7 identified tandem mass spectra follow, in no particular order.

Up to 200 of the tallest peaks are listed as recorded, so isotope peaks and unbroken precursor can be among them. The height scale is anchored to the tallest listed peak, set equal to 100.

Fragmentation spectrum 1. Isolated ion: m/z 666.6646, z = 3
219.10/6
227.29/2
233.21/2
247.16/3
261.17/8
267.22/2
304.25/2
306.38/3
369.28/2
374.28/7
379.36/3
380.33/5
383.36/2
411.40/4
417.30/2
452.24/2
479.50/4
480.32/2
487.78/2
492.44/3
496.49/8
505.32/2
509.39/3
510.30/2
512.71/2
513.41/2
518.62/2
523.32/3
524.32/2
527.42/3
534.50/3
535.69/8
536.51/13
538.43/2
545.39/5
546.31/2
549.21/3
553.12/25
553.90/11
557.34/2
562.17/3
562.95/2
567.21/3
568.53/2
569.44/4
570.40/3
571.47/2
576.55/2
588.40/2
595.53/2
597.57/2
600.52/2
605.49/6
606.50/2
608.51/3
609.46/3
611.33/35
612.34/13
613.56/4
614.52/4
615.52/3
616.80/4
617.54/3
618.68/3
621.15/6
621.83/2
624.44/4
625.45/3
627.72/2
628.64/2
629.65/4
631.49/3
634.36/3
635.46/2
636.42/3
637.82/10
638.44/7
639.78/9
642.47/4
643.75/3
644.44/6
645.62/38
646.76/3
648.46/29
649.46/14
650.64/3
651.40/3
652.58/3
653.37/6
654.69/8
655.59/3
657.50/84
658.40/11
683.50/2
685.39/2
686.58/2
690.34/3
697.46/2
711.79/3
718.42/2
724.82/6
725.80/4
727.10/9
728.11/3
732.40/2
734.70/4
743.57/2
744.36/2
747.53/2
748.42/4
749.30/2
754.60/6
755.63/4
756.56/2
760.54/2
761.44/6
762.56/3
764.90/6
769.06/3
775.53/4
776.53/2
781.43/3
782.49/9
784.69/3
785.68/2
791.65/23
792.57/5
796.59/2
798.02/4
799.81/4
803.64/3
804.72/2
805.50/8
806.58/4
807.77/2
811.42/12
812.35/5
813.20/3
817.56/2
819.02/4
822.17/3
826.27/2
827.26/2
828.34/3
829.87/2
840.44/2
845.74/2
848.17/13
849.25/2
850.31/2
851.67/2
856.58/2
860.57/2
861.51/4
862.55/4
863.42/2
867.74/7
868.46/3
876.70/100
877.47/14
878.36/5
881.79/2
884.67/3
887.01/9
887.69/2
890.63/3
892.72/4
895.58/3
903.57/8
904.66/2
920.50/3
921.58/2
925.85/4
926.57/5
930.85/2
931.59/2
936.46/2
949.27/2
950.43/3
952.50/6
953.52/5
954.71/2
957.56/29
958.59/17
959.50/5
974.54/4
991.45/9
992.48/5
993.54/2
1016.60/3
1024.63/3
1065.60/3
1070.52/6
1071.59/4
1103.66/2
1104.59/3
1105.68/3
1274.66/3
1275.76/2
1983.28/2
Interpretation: M(ox)VGLEDTVLENGIPMHAR
ID confidence: confident
Modified residues: oxidation on M1 | Calculated monoisotopic mass: 1996.9710 Da | From protein: Kynurenine 3-monooxygenase (KMO, K1Q2T3) | Protein's organism: Magallana gigas | Precursor neutral mass: 1996.972 Da
Peak assignments: 247.16 b2+, 304.25 b3+, 417.30 b4+, 611.33 y5+, 612.34 y5+ 13C, 637.82 b12++, 727.10 y13++, 781.43 y7+, 782.49 y14-H2O++, 791.65 y14++, 848.17 y15++, 861.51 b8+, 876.70 y16++, 895.58 y8+, 903.57 b17-H2O++, 974.54 b9+, 1024.63 y9+, 1103.66 b10+, 1274.66 b12+, 1275.76 b12+ 13C

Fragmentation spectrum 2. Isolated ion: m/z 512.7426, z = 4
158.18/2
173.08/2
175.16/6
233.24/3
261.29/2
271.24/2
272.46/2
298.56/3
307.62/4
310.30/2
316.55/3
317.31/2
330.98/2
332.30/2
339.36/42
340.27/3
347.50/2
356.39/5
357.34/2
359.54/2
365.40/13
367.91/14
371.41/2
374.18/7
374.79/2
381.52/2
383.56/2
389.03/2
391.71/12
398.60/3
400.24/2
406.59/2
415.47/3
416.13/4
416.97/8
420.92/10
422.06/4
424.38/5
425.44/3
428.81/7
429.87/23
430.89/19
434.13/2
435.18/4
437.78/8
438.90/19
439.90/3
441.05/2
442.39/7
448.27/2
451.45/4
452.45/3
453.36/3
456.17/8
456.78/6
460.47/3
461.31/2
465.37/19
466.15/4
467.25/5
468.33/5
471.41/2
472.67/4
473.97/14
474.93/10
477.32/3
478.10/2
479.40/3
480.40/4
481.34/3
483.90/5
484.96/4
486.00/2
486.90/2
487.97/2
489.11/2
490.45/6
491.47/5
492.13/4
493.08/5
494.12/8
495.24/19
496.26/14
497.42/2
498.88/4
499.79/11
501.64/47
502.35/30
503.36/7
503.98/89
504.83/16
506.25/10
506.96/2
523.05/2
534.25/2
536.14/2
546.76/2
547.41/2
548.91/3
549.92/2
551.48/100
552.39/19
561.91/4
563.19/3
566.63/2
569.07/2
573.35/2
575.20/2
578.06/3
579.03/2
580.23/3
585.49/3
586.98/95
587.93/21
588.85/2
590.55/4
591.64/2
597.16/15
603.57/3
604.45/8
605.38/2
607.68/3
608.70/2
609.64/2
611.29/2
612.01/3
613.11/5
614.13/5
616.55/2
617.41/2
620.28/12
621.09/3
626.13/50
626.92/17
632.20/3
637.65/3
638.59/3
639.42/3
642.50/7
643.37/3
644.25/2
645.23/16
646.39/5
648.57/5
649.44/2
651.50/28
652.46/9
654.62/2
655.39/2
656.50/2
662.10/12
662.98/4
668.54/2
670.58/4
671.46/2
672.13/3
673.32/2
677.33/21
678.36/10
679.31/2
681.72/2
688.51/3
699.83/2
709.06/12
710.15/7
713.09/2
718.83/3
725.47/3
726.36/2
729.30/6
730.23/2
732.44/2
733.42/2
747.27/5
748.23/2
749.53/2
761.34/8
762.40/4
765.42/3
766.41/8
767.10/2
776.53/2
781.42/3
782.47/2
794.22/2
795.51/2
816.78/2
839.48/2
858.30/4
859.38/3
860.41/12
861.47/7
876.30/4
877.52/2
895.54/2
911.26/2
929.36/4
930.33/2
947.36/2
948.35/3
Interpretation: DGSRTDDEAVQREEEAIK
ID confidence: confident
Modified residues: none | Calculated monoisotopic mass: 2046.9454 Da | Precursor neutral mass: 2046.941 Da
Peak assignments: 173.08 b2+, 391.71 y10+++, 437.78 y7++, 438.90 b8++, 465.37 b9-H2O++, 501.64 y8++, 551.48 y9++, 586.98 y10++, 597.16 y15+++ or b16+++, 626.13 y16+++, 645.23 y17+++, 651.50 y11++, 709.06 y12++, 747.27 b7+, 748.23 b7+ 13C, 876.30 b8+

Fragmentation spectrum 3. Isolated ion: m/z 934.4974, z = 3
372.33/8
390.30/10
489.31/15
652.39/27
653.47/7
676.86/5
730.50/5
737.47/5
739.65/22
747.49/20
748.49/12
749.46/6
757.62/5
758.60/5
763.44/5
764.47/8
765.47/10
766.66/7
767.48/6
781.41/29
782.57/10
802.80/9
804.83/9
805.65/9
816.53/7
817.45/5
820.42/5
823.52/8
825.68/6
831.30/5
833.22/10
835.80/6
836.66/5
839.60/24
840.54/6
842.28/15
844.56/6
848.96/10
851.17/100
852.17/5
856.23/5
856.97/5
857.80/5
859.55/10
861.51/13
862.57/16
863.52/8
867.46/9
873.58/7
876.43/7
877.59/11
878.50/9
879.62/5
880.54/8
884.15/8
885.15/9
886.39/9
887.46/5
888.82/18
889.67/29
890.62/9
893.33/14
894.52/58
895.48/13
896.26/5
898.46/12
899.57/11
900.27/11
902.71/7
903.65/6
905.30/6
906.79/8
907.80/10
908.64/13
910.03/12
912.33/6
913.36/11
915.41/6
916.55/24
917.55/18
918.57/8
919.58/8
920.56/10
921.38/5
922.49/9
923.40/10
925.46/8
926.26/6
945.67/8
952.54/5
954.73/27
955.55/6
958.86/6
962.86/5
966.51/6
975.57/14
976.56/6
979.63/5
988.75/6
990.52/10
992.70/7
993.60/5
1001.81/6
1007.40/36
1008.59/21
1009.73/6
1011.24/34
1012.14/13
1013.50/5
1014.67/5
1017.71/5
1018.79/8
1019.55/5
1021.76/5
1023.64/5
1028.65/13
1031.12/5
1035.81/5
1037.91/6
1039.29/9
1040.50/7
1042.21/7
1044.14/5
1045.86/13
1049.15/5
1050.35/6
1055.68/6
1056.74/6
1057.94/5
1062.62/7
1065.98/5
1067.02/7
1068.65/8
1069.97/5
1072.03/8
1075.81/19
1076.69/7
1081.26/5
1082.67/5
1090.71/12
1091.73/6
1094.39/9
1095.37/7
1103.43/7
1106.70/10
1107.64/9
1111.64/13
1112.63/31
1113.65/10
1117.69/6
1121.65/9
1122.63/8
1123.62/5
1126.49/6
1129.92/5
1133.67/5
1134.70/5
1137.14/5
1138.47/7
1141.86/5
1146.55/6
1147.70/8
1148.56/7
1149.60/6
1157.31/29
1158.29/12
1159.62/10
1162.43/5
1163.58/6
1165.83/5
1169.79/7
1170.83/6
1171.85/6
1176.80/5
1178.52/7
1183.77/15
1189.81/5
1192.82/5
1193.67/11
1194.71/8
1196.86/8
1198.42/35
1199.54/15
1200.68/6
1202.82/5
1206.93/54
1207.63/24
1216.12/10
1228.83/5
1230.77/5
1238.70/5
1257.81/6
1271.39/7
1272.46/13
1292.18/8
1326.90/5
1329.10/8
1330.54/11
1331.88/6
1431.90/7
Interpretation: FLYDLLQM(ox)ASPSLLSVLIEYVENK
ID confidence: confident
Modified residues: oxidation on M8 | Calculated monoisotopic mass: 2800.4609 Da | Precursor neutral mass: 2800.470 Da
Peak assignments: 390.30 y3+, 489.31 y4+, 652.39 y5+ or b5+, 747.49 b6-H2O+, 765.47 b6+, 781.41 y6+, 782.57 y6+ 13C, 839.60 b15-H2O++, 894.52 y7+, 895.48 y7+ 13C, 954.73 b17++, 990.52 y8-NH3+, 1007.40 y8+, 1008.59 y8+ 13C, 1011.24 b18++, 1075.81 y19++ or b19++, 1106.70 y9+, 1107.64 y9+ 13C, 1111.64 b9+, 1157.31 b20++, 1193.67 y10+, 1194.71 y10+ 13C, 1206.93 b21++

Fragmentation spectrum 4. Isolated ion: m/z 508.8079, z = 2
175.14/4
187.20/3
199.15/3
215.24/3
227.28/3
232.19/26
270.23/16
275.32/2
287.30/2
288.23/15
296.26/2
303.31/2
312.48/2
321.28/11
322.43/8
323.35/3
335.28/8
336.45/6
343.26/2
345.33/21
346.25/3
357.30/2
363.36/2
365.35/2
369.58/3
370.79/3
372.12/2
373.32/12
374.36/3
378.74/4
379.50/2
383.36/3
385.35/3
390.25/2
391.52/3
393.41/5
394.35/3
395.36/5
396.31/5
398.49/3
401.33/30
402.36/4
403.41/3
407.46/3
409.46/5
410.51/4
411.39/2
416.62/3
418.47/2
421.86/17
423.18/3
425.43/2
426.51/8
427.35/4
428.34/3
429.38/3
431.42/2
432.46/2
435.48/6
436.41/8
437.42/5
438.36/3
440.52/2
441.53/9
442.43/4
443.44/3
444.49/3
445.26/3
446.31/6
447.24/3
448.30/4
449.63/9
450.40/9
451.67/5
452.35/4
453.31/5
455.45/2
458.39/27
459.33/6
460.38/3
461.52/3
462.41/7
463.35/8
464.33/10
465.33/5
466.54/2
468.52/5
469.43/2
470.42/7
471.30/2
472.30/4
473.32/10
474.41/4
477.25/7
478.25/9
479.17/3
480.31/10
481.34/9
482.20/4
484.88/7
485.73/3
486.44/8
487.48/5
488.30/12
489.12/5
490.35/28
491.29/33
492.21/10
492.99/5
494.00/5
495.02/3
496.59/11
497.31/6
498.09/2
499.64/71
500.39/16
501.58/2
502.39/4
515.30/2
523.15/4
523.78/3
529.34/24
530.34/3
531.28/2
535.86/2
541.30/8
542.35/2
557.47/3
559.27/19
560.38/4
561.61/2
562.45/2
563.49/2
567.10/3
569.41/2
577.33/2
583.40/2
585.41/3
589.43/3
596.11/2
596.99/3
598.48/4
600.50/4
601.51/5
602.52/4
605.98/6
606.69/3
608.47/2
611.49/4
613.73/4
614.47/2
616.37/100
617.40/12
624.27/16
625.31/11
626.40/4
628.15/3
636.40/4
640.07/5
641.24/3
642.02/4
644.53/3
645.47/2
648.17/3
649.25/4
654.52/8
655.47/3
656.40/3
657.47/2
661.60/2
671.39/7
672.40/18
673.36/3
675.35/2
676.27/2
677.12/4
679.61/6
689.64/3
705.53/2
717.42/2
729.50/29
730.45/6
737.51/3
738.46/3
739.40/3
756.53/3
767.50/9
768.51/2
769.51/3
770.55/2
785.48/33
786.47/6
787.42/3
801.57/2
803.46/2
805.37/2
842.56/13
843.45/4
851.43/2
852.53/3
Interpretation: SSLISAILGR
ID confidence: confident
Modified residues: none | Calculated monoisotopic mass: 1015.6026 Da | From protein: ATP-binding cassette sub-family C member 5 (A0A8W8IT56) | Protein's organism: Magallana gigas | Precursor neutral mass: 1015.601 Da
Peak assignments: 232.19 y2+, 270.23 b3-H2O+, 288.23 b3+, 345.33 y3+, 373.32 a4+, 401.33 b4+, 402.36 b4+ 13C, 421.86 y8++, 458.39 y4+, 459.33 y4+ 13C, 488.30 b5+, 489.12 b5+ 13C, 499.64 precursor-H2O++, 529.34 y5+, 530.34 y5+ 13C, 559.27 b6+, 560.38 b6+ 13C, 616.37 y6+, 617.40 y6+ 13C, 672.40 b7+, 673.36 b7+ 13C, 729.50 y7+, 730.45 y7+ 13C, 767.50 b8-H2O+, 768.51 b8-H2O+ 13C, 785.48 b8+, 786.47 b8+ 13C, 842.56 y8+ or b9+

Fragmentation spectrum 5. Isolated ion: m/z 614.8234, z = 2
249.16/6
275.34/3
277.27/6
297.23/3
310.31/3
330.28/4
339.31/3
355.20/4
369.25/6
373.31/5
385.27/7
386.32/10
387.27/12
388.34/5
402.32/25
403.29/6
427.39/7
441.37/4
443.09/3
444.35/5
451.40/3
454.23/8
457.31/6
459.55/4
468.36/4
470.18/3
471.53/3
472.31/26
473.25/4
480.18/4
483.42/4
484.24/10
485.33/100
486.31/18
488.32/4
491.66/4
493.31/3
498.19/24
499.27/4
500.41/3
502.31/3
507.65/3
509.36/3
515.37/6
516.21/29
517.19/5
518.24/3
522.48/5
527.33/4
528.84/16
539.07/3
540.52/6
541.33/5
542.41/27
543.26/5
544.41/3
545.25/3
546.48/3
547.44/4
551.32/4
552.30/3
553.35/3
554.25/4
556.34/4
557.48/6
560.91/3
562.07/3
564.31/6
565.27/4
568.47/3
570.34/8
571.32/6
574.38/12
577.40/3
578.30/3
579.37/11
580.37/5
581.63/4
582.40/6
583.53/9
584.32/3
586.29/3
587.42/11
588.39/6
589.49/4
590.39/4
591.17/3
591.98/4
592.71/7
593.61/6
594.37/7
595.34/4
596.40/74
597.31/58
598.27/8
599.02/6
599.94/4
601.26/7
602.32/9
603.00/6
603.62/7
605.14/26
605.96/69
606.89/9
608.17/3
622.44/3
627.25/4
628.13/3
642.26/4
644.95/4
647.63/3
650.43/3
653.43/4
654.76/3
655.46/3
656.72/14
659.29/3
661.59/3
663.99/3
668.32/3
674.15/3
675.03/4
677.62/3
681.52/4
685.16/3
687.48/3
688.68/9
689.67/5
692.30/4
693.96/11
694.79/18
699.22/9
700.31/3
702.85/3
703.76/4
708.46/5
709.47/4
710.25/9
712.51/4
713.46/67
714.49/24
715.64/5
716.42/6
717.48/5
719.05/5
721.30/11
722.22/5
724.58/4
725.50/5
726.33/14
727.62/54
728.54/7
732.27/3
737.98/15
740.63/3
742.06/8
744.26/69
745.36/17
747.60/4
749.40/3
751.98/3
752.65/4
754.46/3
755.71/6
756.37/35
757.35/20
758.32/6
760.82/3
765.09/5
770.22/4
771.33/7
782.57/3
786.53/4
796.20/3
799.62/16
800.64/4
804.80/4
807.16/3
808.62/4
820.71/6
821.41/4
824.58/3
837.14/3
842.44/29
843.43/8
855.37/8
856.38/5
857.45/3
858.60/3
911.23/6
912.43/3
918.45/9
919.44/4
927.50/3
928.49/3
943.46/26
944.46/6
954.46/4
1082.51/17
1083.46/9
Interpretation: GDITEVEPLQK
ID confidence: confident
Modified residues: none | Calculated monoisotopic mass: 1227.6347 Da | Precursor neutral mass: 1227.632 Da
Peak assignments: 387.27 b4+, 472.31 y8++, 485.33 y4+, 486.31 y4+ 13C, 498.19 b5-H2O+, 499.27 b5-H2O+ 13C, 516.21 b5+, 517.19 b5+ 13C, 528.84 y9++, 605.96 precursor-H2O++, 713.46 y6+, 714.49 y6+ 13C, 726.33 b7-H2O+, 744.26 b7+, 745.36 b7+ 13C, 842.44 y7+, 843.43 y7+ 13C, 943.46 y8+, 944.46 y8+ 13C, 954.46 b9+, 1082.51 b10+, 1083.46 b10+ 13C

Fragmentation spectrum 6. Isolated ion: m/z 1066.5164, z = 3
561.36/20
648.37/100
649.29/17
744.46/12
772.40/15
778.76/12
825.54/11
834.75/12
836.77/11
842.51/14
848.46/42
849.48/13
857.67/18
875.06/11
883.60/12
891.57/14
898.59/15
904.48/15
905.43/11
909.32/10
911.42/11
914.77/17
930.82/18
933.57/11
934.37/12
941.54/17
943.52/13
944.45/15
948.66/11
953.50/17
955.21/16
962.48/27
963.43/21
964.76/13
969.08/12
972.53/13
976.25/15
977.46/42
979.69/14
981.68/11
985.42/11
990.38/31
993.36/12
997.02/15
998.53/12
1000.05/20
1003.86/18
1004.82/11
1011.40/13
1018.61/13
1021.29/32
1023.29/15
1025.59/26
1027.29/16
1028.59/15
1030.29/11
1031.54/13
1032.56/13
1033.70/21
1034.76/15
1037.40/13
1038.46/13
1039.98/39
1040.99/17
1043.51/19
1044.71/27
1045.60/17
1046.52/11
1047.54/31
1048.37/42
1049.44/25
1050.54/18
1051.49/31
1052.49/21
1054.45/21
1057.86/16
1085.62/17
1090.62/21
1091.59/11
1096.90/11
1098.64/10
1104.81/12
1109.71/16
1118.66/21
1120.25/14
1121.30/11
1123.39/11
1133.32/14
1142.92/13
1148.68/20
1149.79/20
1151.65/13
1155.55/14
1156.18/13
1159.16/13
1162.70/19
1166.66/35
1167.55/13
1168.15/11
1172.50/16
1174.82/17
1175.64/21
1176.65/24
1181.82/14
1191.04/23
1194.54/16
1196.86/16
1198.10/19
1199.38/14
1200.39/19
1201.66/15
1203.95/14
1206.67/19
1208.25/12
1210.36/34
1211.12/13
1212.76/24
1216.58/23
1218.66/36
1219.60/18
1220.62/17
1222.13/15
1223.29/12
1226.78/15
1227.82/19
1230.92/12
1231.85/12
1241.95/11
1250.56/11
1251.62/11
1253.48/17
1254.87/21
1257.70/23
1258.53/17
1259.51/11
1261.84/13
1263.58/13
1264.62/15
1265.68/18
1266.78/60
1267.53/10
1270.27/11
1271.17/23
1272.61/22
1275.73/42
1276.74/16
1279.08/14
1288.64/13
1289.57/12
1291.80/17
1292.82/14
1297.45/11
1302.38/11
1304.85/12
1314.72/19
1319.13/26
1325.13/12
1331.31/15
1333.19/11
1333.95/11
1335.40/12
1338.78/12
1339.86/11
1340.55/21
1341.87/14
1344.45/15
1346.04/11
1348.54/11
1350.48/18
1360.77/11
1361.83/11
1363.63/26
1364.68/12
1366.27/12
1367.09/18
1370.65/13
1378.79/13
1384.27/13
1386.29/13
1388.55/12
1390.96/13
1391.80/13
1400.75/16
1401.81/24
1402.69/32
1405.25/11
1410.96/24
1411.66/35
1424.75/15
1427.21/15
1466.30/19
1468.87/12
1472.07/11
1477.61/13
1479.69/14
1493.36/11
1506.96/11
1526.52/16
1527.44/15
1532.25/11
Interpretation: LMTGVMESIVNLIQDESSC(cam)IESLSLADSR
ID confidence: probable
Modified residues: carbamidomethylation on C19 | Calculated monoisotopic mass: 3196.5302 Da | Precursor neutral mass: 3196.527 Da
Peak assignments: 561.36 y5+, 648.37 y6+, 649.29 y6+ 13C, 848.46 y8+, 962.48 b9+, 963.43 b9+ 13C, 977.46 y9+, 1090.62 y10+, 1091.59 y10+ 13C, 1118.66 y20++, 1218.66 y22++, 1250.56 y11+, 1251.62 y11+ 13C, 1266.78 b23-H2O++, 1275.73 b23++, 1288.64 b12+, 1289.57 b12+ 13C, 1401.81 b13+, 1411.66 b26++, 1424.75 y13+

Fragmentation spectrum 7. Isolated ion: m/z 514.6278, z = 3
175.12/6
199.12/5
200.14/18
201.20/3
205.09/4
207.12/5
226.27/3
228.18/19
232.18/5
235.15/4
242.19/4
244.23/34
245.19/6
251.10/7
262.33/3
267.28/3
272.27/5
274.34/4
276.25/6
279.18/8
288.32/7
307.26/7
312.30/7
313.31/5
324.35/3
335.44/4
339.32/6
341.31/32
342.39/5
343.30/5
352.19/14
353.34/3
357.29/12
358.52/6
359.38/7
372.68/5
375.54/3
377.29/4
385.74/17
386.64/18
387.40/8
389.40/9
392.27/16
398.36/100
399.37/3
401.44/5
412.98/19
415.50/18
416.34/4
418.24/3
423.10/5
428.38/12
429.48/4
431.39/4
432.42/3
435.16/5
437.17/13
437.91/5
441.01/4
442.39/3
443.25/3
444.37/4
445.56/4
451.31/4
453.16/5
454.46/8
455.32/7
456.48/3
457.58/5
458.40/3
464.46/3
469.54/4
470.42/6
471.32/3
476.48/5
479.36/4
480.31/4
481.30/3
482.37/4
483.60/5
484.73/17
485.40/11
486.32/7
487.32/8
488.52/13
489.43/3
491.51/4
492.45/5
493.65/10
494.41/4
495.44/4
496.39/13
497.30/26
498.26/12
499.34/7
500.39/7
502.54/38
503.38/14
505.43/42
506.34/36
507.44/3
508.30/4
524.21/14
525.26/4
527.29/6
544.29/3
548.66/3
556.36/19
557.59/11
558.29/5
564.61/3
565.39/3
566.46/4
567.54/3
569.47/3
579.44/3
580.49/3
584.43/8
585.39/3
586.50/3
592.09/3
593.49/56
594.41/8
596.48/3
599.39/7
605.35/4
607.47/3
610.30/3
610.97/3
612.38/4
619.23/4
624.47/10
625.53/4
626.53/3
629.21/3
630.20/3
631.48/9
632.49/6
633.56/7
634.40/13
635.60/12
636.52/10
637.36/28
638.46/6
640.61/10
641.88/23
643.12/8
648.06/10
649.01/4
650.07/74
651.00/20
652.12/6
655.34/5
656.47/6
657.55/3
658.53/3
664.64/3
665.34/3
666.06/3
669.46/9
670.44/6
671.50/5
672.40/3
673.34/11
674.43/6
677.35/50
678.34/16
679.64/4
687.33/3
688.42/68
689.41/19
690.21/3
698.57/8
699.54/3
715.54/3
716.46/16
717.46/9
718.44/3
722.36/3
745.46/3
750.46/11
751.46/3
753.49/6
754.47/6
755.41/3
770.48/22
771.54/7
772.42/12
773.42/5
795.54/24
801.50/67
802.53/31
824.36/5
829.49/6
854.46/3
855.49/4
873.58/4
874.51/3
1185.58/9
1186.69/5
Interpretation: LQTGSWVTLQAIPK
ID confidence: probable
Modified residues: none | Calculated monoisotopic mass: 1540.8613 Da | Precursor neutral mass: 1540.862 Da
Peak assignments: 242.19 b2+, 244.23 y2+, 343.30 b3+, 357.29 y3+, 385.74 y7++, 386.64 b7++, 428.38 y4+, 429.48 y4+ 13C, 437.17 b8++, 484.73 b9-H2O++, 487.32 b5+, 493.65 b9++, 556.36 y5+, 593.49 b11++, 650.07 b12++, 669.46 y6+, 673.34 b6+, 674.43 b6+ 13C, 698.57 b13++, 770.48 y7+, 771.54 y7+ 13C, 772.42 b7+, 773.42 b7+ 13C, 1185.58 b11+, 1186.69 b11+ 13C

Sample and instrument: Source organism: Magallana gigas. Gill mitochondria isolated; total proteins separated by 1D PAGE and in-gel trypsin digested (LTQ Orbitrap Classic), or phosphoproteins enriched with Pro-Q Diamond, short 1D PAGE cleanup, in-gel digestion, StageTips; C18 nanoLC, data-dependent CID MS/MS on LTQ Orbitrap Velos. Protein cleavage by trypsin. Fragment m/z values are accurate only to about 0.5.